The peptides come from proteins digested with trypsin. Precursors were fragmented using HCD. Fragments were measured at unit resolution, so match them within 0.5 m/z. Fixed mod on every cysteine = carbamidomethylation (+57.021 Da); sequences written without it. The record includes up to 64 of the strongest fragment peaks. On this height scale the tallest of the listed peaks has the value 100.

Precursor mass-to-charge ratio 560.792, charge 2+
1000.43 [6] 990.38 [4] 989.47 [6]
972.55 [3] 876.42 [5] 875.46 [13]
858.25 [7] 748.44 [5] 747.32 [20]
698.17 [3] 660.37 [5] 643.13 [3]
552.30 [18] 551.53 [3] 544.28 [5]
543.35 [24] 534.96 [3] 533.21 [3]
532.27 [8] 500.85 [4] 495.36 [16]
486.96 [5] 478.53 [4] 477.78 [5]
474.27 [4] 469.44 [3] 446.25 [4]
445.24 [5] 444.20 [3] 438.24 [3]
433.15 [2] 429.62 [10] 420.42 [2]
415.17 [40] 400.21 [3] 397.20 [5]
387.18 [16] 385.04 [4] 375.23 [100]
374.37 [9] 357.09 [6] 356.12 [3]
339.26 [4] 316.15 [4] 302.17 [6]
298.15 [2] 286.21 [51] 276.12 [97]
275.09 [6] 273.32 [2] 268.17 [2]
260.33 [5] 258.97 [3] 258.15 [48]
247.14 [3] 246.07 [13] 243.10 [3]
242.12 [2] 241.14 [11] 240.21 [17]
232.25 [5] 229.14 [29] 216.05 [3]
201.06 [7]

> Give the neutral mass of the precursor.
1119.569 Da, i.e. (m/z − 1.00728) × 2.

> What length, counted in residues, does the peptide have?
It contains 10 residues.

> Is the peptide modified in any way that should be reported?
None to report.

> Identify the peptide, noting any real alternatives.
MNQSQSGLKK - confident

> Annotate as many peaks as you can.
275.09 -> y2 +KK | 445.24 -> y4 +GL | 532.27 -> y5 +S | 660.37 -> y6 +Q | 747.32 -> y7 +S | 374.37 -> y7++ | 875.46 -> y8 +Q | 438.24 -> y8++ | 989.47 -> y9 +N | 495.36 -> y9++ | 246.07 -> b2 +MN | 972.55 -> y9-NH3 | 229.14 -> b2-NH3 | 356.12 -> b3-H2O | 357.09 -> b3-NH3 | 444.20 -> b4-NH3 | 433.15 -> a4 | 258.15 -> y2-NH3 or y5-H2O++ | 533.21 -> y5 13C | 748.44 -> y7 13C | 876.42 -> y8 13C | 990.38 -> y9 13C